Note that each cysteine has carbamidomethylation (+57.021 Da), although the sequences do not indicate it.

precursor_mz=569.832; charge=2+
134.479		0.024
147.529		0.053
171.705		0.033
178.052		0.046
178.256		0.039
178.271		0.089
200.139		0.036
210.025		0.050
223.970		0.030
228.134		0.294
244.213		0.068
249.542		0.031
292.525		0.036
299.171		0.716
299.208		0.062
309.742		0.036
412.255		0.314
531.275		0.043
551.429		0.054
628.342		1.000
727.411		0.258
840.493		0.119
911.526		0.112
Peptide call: (+43.01)-ALALVPGTPTR [low]
Explained peaks:
y6: 628.34
y7: 727.41
y8: 840.49
y9: 911.53
b2: 228.13
b3: 299.17
b4: 412.26
a2: 200.14

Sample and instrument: Material from Mus musculus was analysed. Conditions of this sample: material: brain; time: adult; extract: 80S ribosome (monosome) proteins. Protein cleavage by trypsin. Fragmentation was carried out by HCD, with Orbitrap Fusion Lumos as the instrument.